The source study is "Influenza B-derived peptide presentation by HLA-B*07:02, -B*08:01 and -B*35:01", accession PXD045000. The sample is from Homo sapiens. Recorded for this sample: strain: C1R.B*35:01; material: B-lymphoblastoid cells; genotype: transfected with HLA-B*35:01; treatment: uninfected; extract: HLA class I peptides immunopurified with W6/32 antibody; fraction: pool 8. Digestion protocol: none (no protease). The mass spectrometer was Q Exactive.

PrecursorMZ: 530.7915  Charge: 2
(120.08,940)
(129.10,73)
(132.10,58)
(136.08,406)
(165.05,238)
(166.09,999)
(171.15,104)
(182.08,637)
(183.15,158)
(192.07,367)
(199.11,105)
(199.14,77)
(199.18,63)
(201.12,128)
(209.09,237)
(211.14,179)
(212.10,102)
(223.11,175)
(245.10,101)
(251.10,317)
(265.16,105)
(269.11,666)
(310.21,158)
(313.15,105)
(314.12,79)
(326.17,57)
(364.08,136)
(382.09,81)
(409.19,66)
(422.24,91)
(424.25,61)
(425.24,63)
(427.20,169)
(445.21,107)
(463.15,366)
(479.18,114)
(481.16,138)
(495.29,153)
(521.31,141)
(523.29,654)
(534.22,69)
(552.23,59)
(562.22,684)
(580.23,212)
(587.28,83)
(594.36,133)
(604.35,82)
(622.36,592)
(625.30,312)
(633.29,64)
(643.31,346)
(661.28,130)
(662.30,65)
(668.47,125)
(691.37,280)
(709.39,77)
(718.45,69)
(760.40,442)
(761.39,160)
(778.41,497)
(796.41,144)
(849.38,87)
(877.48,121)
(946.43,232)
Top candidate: TPNPLVSSVF 0.99
Chemical formula: C49H77N11O15
Monoisotopic mass: 1059.5601 Da
Precursor mass error: +7.9 ppm
Share of listed intensity explained: 32%
Cleavages seen: 7 of 9
Protein match: Ubiquitin conjugation factor E4 A (UBE4A, Q14139)
Protein positions: 694-703
Measured neutral mass: 1059.568 Da
Residues the ladder does not order: T1-P2, P4-L5
Fragment ions: y1 (166.09); b5 (523.29); b6 (622.36); b8-H2O (778.41); b7-H2O (691.37); int(PLV) (310.21); a5 (495.29); b8 (796.41); int(PNPLV) (521.31); a6 (594.36); b9-H2O (877.48); y2 (265.16); b2 (199.11); b3 (313.15); int(PNPL) (422.24); b6-H2O (604.35); b7 (709.39); int(NPLV) (424.25)